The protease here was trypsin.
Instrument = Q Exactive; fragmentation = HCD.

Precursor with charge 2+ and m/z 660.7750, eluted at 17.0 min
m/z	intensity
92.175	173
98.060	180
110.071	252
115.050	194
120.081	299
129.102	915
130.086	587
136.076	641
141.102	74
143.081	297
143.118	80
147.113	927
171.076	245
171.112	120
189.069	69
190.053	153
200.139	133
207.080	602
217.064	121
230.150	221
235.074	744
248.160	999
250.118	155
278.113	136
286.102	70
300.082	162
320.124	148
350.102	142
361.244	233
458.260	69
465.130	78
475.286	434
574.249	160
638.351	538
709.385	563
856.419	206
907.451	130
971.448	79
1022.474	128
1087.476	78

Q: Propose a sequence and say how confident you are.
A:
1) M[Oxidation]SDDM[Oxidation]AYNLTK | 99%

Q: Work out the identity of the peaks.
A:
y1-H2O 129.102
y1-NH3 130.086
imm. Y 136.076
y1 147.113
b2-CH4SO 171.076
a2 207.080
b2-H2O 217.064
y2-H2O 230.150
b2 235.074
y2 248.160
internal YN-CO 250.118
internal YN 278.113
b3-CH4SO 286.102
b3 350.102
y3 361.244
y4-NH3 458.260
b4 465.130
y4 475.286
y5 638.351
y6 709.385
y7 856.419
y8-CH4SO 907.451
y8 971.448
y9-CH4SO 1022.474

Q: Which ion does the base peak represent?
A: m/z 248.160: y2, the last 2 residues (TK), charge 1+.

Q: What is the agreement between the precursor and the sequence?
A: Theory gives m/z 660.7760; the error is then -1.4 ppm.